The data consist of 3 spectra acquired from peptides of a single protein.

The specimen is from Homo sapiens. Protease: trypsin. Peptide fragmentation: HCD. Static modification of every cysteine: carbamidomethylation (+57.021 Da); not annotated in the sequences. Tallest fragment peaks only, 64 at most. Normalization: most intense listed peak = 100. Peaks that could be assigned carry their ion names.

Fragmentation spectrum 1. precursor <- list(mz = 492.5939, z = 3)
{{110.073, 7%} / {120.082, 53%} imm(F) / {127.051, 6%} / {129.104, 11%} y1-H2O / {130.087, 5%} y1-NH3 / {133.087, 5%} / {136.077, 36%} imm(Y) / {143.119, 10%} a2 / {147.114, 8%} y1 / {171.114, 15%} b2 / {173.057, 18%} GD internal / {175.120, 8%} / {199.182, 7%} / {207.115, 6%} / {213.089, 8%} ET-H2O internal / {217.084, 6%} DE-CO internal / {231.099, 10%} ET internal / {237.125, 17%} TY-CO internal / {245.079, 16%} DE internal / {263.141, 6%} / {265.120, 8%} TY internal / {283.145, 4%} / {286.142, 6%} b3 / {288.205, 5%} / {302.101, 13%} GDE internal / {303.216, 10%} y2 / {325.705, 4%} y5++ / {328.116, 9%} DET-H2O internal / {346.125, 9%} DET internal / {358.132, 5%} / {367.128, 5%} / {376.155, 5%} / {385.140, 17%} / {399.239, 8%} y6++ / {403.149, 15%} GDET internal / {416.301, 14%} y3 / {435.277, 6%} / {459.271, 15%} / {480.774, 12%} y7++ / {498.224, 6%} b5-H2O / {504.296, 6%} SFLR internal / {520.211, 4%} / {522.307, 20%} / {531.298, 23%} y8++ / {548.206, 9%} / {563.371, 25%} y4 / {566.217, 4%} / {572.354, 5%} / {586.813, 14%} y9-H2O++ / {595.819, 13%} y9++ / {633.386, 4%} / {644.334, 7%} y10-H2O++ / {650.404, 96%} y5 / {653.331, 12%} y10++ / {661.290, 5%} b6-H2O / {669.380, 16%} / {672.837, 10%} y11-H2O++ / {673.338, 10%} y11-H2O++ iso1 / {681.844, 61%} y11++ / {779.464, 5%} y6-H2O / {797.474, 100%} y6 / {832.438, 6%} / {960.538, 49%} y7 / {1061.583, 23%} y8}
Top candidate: LGDETYFSFLRK
Certainty: very strong, 99%

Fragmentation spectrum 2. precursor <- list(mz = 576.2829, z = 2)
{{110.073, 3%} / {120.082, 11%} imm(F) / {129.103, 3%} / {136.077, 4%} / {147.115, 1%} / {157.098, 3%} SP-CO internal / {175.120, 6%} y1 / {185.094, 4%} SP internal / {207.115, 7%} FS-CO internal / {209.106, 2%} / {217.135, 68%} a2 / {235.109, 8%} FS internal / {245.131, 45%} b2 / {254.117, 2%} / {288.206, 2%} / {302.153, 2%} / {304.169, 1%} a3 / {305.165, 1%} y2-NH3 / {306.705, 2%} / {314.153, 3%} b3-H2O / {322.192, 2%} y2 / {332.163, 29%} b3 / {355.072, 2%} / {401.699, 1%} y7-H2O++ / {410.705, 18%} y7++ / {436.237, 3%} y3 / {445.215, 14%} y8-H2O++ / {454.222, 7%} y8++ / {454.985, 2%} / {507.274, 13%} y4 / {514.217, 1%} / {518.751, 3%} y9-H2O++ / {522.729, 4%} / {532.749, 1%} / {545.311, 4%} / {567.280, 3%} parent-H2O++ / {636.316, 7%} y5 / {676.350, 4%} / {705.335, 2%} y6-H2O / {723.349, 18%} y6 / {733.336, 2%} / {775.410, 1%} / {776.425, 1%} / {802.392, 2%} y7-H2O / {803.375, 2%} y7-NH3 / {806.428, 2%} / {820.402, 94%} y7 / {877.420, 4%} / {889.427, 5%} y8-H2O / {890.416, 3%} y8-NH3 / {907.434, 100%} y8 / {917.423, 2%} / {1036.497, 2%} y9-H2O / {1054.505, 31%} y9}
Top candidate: PFSPSEANFR
Certainty: very strong, 99%

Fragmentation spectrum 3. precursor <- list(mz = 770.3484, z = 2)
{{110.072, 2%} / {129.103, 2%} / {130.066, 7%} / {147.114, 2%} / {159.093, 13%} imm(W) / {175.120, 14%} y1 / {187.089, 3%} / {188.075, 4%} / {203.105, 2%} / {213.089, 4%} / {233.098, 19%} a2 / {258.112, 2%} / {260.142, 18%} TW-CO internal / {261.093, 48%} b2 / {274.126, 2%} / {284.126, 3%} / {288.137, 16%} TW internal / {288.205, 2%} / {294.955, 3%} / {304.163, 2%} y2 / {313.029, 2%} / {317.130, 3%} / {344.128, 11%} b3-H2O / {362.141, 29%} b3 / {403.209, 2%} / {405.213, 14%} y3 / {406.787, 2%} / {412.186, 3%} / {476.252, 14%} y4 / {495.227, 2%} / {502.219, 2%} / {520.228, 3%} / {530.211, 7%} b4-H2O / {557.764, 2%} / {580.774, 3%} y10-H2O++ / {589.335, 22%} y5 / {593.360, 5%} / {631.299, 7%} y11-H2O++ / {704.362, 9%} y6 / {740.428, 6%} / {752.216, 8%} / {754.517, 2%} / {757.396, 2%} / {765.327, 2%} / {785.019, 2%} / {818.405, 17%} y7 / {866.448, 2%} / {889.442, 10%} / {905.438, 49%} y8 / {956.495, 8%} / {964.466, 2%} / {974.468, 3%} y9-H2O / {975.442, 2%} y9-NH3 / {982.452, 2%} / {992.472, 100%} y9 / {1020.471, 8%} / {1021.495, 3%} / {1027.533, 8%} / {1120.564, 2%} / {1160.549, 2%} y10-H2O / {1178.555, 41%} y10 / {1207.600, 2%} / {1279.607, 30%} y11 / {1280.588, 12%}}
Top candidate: METWSSNDLATER
Certainty: very strong, 99%

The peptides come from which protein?
Aminopeptidase O (AOPEP, Q8N6M6).

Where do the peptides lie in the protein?
METWSSNDLATER (351-363), PFSPSEANFR (364-373), LGDETYFSFLRK (600-611).

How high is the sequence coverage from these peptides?
Out of 819 residues, 35; that is 4%.